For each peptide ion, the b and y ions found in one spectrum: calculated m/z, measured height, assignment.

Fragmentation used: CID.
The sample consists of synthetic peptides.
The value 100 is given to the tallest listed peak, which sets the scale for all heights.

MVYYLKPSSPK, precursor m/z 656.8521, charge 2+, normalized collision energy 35
m_z 231.116, intensity 12, annotation b2
m_z 244.166, intensity 76, annotation y2
m_z 258.145, intensity 2, annotation y5^2+
m_z 322.192, intensity 18, annotation y6^2+
m_z 378.734, intensity 1, annotation y7^2+
m_z 394.180, intensity 20, annotation b3
m_z 418.230, intensity 2, annotation y4
m_z 460.266, intensity 7, annotation y8^2+
m_z 515.282, intensity 45, annotation y5
m_z 535.273, intensity 2, annotation b9^2+
m_z 541.798, intensity 100, annotation y9^2+
m_z 557.243, intensity 7, annotation b4
m_z 583.799, intensity 1, annotation b10^2+
m_z 591.332, intensity 13, annotation y10^2+
m_z 643.377, intensity 48, annotation y6
m_z 670.327, intensity 13, annotation b5
m_z 756.461, intensity 44, annotation y7
m_z 798.422, intensity 1, annotation b6
m_z 895.475, intensity 2, annotation b7
m_z 919.525, intensity 42, annotation y8
m_z 982.507, intensity 2, annotation b8
m_z 1069.539, intensity 7, annotation b9
m_z 1082.588, intensity 43, annotation y9
m_z 1166.591, intensity 2, annotation b10
m_z 1181.656, intensity 5, annotation y10

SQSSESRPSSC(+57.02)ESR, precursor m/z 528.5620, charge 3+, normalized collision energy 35
m_z 175.119, intensity 1, annotation y1
m_z 216.098, intensity 18, annotation b2
m_z 262.151, intensity 2, annotation y2
m_z 276.116, intensity 1, annotation y4^2+
m_z 303.130, intensity 3, annotation b3
m_z 381.672, intensity 2, annotation b7^2+
m_z 390.162, intensity 1, annotation b4
m_z 391.194, intensity 1, annotation y3
m_z 411.674, intensity 1, annotation y7^2+
m_z 430.199, intensity 1, annotation b8^2+
m_z 473.715, intensity 1, annotation b9^2+
m_z 489.725, intensity 3, annotation y8^2+
m_z 517.231, intensity 9, annotation b10^2+
m_z 533.241, intensity 1, annotation y9^2+
m_z 597.762, intensity 4, annotation y10^2+
m_z 606.237, intensity 1, annotation b6
m_z 638.256, intensity 1, annotation y5
m_z 641.278, intensity 11, annotation y11^2+
m_z 661.768, intensity 3, annotation b12^2+
m_z 684.794, intensity 100, annotation y12^2+
m_z 725.288, intensity 1, annotation y6
m_z 748.823, intensity 1, annotation y13^2+
m_z 762.338, intensity 1, annotation b7
m_z 822.341, intensity 3, annotation y7

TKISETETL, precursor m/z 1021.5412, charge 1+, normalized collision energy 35
m_z 343.234, intensity 4, annotation b3
m_z 362.192, intensity 1, annotation y3
m_z 430.266, intensity 2, annotation b4
m_z 463.240, intensity 3, annotation y4
m_z 559.309, intensity 23, annotation b5
m_z 660.356, intensity 23, annotation b6
m_z 679.314, intensity 9, annotation y6
m_z 789.399, intensity 100, annotation b7
m_z 792.399, intensity 7, annotation y7
m_z 890.447, intensity 84, annotation b8
m_z 920.494, intensity 1, annotation y8

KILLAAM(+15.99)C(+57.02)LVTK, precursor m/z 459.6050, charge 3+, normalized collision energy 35
m_z 121.597, intensity 1, annotation b2^2+
m_z 147.113, intensity 11, annotation y1
m_z 174.118, intensity 1, annotation y3^2+
m_z 178.139, intensity 1, annotation b3^2+
m_z 234.681, intensity 2, annotation b4^2+
m_z 242.186, intensity 6, annotation b2
m_z 248.160, intensity 50, annotation y2
m_z 270.199, intensity 3, annotation b5^2+
m_z 305.718, intensity 22, annotation b6^2+
m_z 310.675, intensity 11, annotation y5^2+
m_z 347.229, intensity 47, annotation y3
m_z 355.270, intensity 16, annotation b3
m_z 379.236, intensity 67, annotation b7^2+
m_z 384.193, intensity 71, annotation y6^2+
m_z 419.712, intensity 87, annotation y7^2+
m_z 455.230, intensity 1, annotation y8^2+
m_z 459.251, intensity 1, annotation b8^2+
m_z 468.354, intensity 34, annotation b4
m_z 511.772, intensity 28, annotation y9^2+
m_z 515.793, intensity 16, annotation b9^2+
m_z 539.392, intensity 100, annotation b5
m_z 565.327, intensity 53, annotation b10^2+
m_z 568.314, intensity 16, annotation y10^2+
m_z 610.429, intensity 74, annotation b6
m_z 615.851, intensity 66, annotation b11^2+
m_z 620.344, intensity 90, annotation y5
m_z 624.856, intensity 38, annotation y11^2+
m_z 757.464, intensity 6, annotation b7
m_z 767.379, intensity 51, annotation y6
m_z 838.416, intensity 9, annotation y7
m_z 909.453, intensity 1, annotation y8
m_z 917.495, intensity 3, annotation b8
m_z 1022.537, intensity 1, annotation y9
m_z 1030.579, intensity 1, annotation b9
m_z 1129.647, intensity 1, annotation b10

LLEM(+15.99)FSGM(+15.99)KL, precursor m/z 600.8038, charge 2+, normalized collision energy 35
m_z 227.175, intensity 29, annotation b2
m_z 260.197, intensity 21, annotation y2
m_z 276.147, intensity 3, annotation y5^2+
m_z 349.681, intensity 1, annotation y6^2+
m_z 356.218, intensity 13, annotation b3
m_z 407.232, intensity 10, annotation y3
m_z 423.198, intensity 2, annotation y7^2+
m_z 464.254, intensity 42, annotation y4
m_z 487.720, intensity 48, annotation y8^2+
m_z 503.253, intensity 44, annotation b4
m_z 535.256, intensity 41, annotation b9^2+
m_z 544.262, intensity 39, annotation y9^2+
m_z 551.286, intensity 49, annotation y5
m_z 650.322, intensity 22, annotation b5
m_z 698.354, intensity 40, annotation y6
m_z 737.354, intensity 19, annotation b6
m_z 794.375, intensity 5, annotation b7
m_z 845.390, intensity 40, annotation y7
m_z 941.411, intensity 43, annotation b8
m_z 974.432, intensity 100, annotation y8
m_z 1069.506, intensity 7, annotation b9
m_z 1087.516, intensity 5, annotation y9

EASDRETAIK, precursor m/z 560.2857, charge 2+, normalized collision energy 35
m_z 201.087, intensity 17, annotation b2
m_z 260.197, intensity 26, annotation y2
m_z 280.127, intensity 5, annotation b5^2+
m_z 288.119, intensity 8, annotation b3
m_z 331.234, intensity 22, annotation y3
m_z 344.648, intensity 9, annotation b6^2+
m_z 359.216, intensity 20, annotation y6^2+
m_z 395.172, intensity 7, annotation b7^2+
m_z 403.146, intensity 24, annotation b4
m_z 430.691, intensity 11, annotation b8^2+
m_z 432.282, intensity 48, annotation y4
m_z 460.246, intensity 45, annotation y8^2+
m_z 495.764, intensity 96, annotation y9^2+
m_z 688.290, intensity 31, annotation b6
m_z 717.425, intensity 51, annotation y6
m_z 789.337, intensity 19, annotation b7
m_z 832.452, intensity 10, annotation y7
m_z 860.374, intensity 56, annotation b8
m_z 919.484, intensity 41, annotation y8
m_z 973.458, intensity 100, annotation b9
m_z 990.521, intensity 6, annotation y9

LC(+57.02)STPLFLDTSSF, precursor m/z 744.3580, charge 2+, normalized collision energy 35
m_z 253.118, intensity 16, annotation y2
m_z 274.122, intensity 31, annotation b2
m_z 340.150, intensity 11, annotation y3
m_z 361.154, intensity 7, annotation b3
m_z 441.198, intensity 12, annotation y4
m_z 462.202, intensity 33, annotation b4
m_z 556.225, intensity 65, annotation y5
m_z 559.254, intensity 15, annotation b5
m_z 669.309, intensity 96, annotation y6
m_z 672.339, intensity 51, annotation b6
m_z 816.377, intensity 59, annotation y7
m_z 819.407, intensity 100, annotation b7
m_z 929.461, intensity 6, annotation y8
m_z 932.491, intensity 64, annotation b8
m_z 1026.514, intensity 34, annotation y9
m_z 1047.518, intensity 23, annotation b9
m_z 1127.562, intensity 10, annotation y10
m_z 1148.566, intensity 6, annotation b10
m_z 1214.594, intensity 19, annotation y11
m_z 1235.598, intensity 15, annotation b11
m_z 1374.625, intensity 2, annotation y12